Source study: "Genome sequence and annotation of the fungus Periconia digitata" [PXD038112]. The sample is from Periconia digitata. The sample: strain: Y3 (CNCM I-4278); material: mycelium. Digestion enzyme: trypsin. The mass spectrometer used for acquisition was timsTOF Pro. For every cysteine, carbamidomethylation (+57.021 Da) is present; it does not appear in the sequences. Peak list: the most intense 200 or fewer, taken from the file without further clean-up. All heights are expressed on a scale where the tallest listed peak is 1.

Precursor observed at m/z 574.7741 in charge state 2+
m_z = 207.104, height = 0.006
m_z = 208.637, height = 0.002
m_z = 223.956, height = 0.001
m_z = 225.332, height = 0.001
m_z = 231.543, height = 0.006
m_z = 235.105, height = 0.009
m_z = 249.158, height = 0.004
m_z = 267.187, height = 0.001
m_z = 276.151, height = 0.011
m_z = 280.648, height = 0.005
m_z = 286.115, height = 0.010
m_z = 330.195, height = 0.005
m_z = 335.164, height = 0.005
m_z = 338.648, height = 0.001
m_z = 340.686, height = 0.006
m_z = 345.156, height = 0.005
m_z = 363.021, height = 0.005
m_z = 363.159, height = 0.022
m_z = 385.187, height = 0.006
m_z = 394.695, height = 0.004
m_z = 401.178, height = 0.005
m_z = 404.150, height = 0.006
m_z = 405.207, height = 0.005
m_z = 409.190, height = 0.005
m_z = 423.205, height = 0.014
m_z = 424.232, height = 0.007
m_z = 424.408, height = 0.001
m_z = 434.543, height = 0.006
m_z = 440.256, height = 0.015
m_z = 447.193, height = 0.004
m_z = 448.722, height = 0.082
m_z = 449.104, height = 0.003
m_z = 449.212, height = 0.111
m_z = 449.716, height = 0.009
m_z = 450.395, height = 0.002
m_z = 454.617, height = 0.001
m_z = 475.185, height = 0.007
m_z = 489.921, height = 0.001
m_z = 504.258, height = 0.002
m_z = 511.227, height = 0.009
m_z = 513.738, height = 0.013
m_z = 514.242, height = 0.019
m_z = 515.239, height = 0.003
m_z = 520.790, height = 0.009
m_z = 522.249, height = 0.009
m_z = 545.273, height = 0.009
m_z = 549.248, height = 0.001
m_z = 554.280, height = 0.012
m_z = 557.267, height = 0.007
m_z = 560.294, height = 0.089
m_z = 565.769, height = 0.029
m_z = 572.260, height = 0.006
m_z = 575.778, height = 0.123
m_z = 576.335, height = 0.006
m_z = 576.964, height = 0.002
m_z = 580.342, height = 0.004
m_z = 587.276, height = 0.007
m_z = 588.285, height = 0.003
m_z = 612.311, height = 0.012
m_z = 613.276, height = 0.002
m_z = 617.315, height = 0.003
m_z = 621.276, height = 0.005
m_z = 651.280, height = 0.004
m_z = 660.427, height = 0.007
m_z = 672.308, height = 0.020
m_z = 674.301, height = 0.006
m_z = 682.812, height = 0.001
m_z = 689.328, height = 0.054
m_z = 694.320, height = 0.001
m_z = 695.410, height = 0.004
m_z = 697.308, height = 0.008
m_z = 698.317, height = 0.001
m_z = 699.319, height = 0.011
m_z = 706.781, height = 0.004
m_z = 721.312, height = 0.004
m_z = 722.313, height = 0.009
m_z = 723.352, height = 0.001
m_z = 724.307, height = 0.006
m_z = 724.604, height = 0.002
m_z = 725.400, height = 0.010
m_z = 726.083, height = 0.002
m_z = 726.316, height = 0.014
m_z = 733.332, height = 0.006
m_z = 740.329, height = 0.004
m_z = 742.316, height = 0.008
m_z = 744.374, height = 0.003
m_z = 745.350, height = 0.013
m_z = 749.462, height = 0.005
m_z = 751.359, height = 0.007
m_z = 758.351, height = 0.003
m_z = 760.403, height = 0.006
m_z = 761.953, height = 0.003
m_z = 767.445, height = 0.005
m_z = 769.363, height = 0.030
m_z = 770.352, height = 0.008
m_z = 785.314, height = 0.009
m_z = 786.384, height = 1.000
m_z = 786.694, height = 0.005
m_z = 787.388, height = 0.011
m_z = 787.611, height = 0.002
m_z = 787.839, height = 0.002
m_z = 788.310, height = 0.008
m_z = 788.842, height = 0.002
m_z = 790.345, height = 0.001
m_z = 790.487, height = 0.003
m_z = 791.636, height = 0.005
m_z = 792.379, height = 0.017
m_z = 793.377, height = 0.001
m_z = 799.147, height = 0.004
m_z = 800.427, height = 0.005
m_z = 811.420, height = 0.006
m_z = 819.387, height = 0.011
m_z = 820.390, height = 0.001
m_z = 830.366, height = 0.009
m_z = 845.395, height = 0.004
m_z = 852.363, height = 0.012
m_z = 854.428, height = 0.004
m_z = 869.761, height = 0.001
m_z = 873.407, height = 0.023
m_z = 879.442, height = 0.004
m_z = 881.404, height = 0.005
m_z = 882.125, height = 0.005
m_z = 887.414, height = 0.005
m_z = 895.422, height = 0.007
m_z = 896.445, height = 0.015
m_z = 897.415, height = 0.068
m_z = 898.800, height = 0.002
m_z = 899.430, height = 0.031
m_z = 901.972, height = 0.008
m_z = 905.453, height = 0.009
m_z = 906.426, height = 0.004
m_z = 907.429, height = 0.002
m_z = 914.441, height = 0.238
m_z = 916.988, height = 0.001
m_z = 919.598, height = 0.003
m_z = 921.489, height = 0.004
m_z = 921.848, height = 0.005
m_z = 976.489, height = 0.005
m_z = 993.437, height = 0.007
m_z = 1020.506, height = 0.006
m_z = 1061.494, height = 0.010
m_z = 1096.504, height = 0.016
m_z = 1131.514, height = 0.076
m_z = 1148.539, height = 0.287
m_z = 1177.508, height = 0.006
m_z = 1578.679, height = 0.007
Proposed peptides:
#1 SFQPEHFTR [0.99]
Mods: none
Formula: C52H73N15O15
Calculated mass: 1147.5411 Da
Explained intensity: 69%
Backbone bonds with an ion: 5 of 8
Source protein: SWIRM-domain-containing protein (PDIGIT_LOCUS7167, A0A9W4XJQ0)
Order taken from the database: S1-F2, F7-R9
Fragment assignments: b2 235.11 | y4++ 280.65 | b3-H2O 345.16 | y7-H2O++ 448.72 | y7-NH3++ 449.21 | y7-NH3++ 13C 449.72 | internal PEHF 511.23 | y8-H2O++ 522.25 | y4 560.29 | p-H2O++ 565.77 | y5-NH3 672.31 | y5 689.33 | a6 698.32 | b6 726.32 | y6-NH3 769.36 | y6 786.38 | y6 13C 787.39 | y7-NH3 897.42 | y7 914.44 | p 1148.54